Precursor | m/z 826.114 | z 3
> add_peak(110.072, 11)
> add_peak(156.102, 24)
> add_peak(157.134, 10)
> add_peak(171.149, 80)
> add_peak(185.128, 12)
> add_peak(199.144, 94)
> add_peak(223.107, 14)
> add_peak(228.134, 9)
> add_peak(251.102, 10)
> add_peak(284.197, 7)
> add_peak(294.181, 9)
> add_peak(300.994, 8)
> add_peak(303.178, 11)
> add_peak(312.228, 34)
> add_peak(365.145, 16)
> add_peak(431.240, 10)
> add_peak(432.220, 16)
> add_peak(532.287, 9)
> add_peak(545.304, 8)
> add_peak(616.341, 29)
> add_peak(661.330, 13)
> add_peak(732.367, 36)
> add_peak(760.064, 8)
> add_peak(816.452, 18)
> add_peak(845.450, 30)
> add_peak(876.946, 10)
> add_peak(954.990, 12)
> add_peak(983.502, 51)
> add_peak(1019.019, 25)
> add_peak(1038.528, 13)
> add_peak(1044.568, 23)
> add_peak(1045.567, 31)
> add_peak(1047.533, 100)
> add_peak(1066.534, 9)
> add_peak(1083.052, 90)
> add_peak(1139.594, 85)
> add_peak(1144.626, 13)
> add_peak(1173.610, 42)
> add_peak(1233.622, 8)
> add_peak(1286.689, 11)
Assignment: VVLAGAGGVDHNELVK(+72.02)LAETHFK
Match confidence: strong
Modifications: lactylation on K16
Chemical formula: C111H178N30O34
Intensity explained: 76%
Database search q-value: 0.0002
From protein: Mitochondrial-processing peptidase subunit beta (LOC113203431, A0A9C6U1P3)
Location: 226-248
Peak annotations:
> add_peak(110.072, 11) imm(H)
> add_peak(156.102, 24) n/a
> add_peak(157.134, 10) internal LA-CO
> add_peak(171.149, 80) a2
> add_peak(185.128, 12) internal LA
> add_peak(199.144, 94) b2
> add_peak(223.107, 14) n/a
> add_peak(228.134, 9) n/a
> add_peak(251.102, 10) n/a
> add_peak(284.197, 7) internal VLA
> add_peak(294.181, 9) y2
> add_peak(300.994, 8) n/a
> add_peak(303.178, 11) n/a
> add_peak(312.228, 34) b3
> add_peak(365.145, 16) n/a
> add_peak(431.240, 10) y3
> add_peak(432.220, 16) n/a
> add_peak(532.287, 9) y4
> add_peak(545.304, 8) n/a
> add_peak(616.341, 29) n/a
> add_peak(661.330, 13) y5
> add_peak(732.367, 36) y6
> add_peak(760.064, 8) y21(3+)
> add_peak(816.452, 18) n/a
> add_peak(845.450, 30) y7
> add_peak(876.946, 10) y14(2+)
> add_peak(954.990, 12) y16(2+)
> add_peak(983.502, 51) y17(2+)
> add_peak(1019.019, 25) y18(2+)
> add_peak(1038.528, 13) y19-H2O(2+)
> add_peak(1044.568, 23) n/a
> add_peak(1045.567, 31) y8
> add_peak(1047.533, 100) y19(2+)
> add_peak(1066.534, 9) n/a
> add_peak(1083.052, 90) y20(2+)
> add_peak(1139.594, 85) y21(2+)
> add_peak(1144.626, 13) y9
> add_peak(1173.610, 42) n/a
> add_peak(1233.622, 8) n/a
> add_peak(1286.689, 11) n/a

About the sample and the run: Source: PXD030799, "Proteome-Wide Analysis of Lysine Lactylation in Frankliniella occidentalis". The sample is from Frankliniella sp. BIOUG14947-G11. Survey of lysine lactylation across the proteome of the western flower thrips, a vector of plant viruses. Whole thrips proteins were digested and lactylated peptides were enriched with an anti-lactyllysine antibody; there are no experimental groups. Conditions of this sample: material: whole insect; extract: anti-lactyllysine immunoaffinity enrichment. Protease: trypsin. Instrument = Q Exactive HF; fragmentation = HCD.